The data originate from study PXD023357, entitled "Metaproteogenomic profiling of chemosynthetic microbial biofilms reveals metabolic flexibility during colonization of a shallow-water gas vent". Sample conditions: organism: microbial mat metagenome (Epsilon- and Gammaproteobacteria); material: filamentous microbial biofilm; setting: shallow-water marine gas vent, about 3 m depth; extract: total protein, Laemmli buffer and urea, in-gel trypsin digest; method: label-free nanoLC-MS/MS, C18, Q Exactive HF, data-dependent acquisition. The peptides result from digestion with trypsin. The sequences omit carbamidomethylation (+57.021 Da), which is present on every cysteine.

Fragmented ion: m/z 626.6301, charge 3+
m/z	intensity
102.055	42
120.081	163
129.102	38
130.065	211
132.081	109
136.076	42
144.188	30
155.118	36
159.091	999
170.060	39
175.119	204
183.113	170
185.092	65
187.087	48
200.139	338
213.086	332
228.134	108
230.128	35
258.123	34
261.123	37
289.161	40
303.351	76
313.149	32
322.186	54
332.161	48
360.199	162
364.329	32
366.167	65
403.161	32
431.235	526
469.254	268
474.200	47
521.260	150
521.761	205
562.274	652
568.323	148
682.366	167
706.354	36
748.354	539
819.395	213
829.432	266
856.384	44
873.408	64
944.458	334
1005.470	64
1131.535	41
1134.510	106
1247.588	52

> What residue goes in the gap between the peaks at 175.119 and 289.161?
For a gap of 114.042, the match is asparagine (N), with residue mass 114.043.

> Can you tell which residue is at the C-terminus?
Arginine, symbol R.

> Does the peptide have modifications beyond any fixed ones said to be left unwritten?
No.

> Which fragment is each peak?
175.119 (y1 +R); 289.161 (y2 +N); 360.199 (y3 +A); 431.235 (y4 +A); 562.274 (y5 +M); 748.354 (y6 +W); 819.395 (y7 +A); 1005.470 (y8 +W); 1134.510 (y9 +E); 1247.588 (y10 +I); 228.134 (b2 +NL); 873.408 (b8); 366.167 (y6-NH3 2+); 856.384 (b8-NH3); 200.139 (a2); 230.128 (int WA-CO); 258.123 (int WA); 102.055 (immonium E); 159.091 (immonium W)

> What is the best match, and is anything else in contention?
NLGSCVIEWAWMAANR
Est. probability: 0.99

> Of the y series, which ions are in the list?
y1, y2, y3, y4, y5, y6, y7, y8, y9 and y10.

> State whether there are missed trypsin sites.
It has none.

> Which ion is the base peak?
For m/z 159.091, the assignment is immonium W: the immonium ion of tryptophan.